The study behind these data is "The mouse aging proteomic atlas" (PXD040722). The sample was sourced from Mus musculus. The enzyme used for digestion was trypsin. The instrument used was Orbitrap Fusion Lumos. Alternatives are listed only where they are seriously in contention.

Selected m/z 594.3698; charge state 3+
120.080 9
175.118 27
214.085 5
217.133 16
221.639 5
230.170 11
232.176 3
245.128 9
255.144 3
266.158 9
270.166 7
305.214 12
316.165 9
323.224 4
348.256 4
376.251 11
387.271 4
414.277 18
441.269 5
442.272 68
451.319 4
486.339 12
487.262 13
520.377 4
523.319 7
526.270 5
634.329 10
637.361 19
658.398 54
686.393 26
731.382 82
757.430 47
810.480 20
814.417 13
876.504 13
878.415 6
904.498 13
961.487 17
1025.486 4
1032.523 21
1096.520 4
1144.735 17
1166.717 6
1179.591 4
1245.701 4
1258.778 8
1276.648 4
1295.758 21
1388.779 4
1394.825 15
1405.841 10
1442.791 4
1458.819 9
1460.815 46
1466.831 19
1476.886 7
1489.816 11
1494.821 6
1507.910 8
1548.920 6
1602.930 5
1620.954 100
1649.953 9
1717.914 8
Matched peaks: 175.12 is y1, 387.27 is y3, 486.34 is y4, 1144.74 is y7, 1258.78 is y8, 1405.84 is y9, 376.25 is b1, 523.32 is b2, 637.36 is b3, 1166.72 is b5, 1295.76 is b6, 1394.83 is b7, 1507.91 is b8, 348.26 is a1, 120.08 is imm. F, 305.21 is whole tag
Sequences that fit: {"[+304.2071]-AFNPK[+304.2071]EVLVR": "99%"}
Chemical formula: C70[13C]14H139N17[15N]4O20 | Error: +1.1 ppm | Explained intensity: 20% | Cleavages seen: 8 of 9 | Measured neutral mass: 1780.088 Da